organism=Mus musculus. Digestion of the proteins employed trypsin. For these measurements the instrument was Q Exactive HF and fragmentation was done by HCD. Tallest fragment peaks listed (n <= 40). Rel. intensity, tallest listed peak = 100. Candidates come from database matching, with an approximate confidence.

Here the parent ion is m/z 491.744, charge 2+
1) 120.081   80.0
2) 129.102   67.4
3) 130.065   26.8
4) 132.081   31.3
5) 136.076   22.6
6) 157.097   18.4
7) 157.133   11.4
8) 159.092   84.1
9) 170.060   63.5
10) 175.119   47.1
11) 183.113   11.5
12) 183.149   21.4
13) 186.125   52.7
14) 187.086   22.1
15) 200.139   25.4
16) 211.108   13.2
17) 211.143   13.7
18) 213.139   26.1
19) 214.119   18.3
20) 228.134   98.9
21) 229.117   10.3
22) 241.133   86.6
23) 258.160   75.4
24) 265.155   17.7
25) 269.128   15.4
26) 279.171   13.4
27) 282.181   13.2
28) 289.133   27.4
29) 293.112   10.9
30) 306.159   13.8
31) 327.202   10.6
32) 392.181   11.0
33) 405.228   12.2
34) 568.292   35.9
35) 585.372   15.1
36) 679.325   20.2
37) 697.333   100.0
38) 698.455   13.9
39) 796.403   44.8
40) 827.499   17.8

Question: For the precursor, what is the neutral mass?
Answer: Multiplying (m/z − 1.00728) by 2 gives a neutral mass of 981.473 Da.

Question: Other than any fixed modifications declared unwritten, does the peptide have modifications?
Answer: Modifications to report: none.

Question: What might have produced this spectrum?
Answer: WVEYVMR
Posterior probability: 0.99

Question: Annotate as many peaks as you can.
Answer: Imm-Y (136.076), Imm-W (159.092), y1 (175.119), a2 (258.160), y2-NH3 (289.133), y2 (306.159), int VEY (392.181), y3 (405.228), y4 (568.292), y5-H2O (679.325), y5 (697.333), y6 (796.403)

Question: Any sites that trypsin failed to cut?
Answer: None present.

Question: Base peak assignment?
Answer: That peak, m/z 697.333, is y5: the last 5 residues (EYVMR), charge 1+.

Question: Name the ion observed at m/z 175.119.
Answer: It is y1 at m/z 175.119: the last residue (R), charge 1+.

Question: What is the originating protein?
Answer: UDP-glucuronosyltransferase 1A7 (Ugt1a7, Q6ZQM8), residues 459 to 465; number of other genes with the same peptide: 9.